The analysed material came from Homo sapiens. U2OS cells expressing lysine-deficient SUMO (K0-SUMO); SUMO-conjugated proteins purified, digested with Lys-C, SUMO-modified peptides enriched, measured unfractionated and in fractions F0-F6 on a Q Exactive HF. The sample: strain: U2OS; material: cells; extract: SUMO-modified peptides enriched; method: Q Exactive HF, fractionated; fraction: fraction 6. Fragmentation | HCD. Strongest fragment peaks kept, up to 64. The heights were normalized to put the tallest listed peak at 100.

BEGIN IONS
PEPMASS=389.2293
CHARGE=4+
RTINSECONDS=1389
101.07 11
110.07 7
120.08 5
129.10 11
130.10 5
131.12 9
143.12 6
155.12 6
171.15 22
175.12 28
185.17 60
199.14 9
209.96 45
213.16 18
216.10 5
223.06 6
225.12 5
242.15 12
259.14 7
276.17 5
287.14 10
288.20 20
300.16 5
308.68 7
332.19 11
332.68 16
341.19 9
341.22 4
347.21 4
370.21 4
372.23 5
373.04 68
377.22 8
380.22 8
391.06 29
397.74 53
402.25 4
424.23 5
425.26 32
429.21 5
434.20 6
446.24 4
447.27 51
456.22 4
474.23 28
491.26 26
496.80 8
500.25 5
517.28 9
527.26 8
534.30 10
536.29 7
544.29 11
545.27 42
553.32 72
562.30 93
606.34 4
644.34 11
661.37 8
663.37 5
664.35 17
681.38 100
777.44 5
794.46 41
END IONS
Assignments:
y1 +R: 175.12
y2 +I: 288.20
y3 +H: 425.26
y4 +Q: 553.32
y5 +Q: 681.38
y5++: 341.19
y6 +L: 794.46
y6++: 397.74
y7++ +V: 447.27
y8++ +V: 496.80
b2 +KF: 276.17
b3 +T: 377.22
b4 +N: 491.26
b5 +A: 562.30
b6 +V: 661.37
y4-NH3: 536.29
y5-NH3: 664.35
y5-NH3++: 332.68
y6-NH3: 777.44
b2-NH3: 259.14
b4-NH3: 474.23
b5-H2O: 544.29
b5-NH3: 545.27
b6-NH3: 644.34
a5: 534.30
internal VV-CO: 171.15
internal VL-CO: 185.17
internal VV: 199.14
internal VL: 213.16
internal TN: 216.10
internal LQ: 242.15
internal TNA: 287.14
internal VLQ: 341.22
internal LQQ: 370.21
internal FTNA: 434.20
imm(Q): 101.07
imm(H): 110.07
imm(F): 120.08
Peptide call: KFTNAVVLQQHIR
Match confidence: 99%
Other possibilities: none in contention
Elemental formula: C70H116N22O18; Theoretical neutral mass: 1552.8838 Da; Mass error: +2.8 ppm; Explained intensity: 76%; Backbone bonds with an ion: 11 of 12; Measured neutral mass: 1552.888 Da; Order not fixed by the main ion series: K1-F2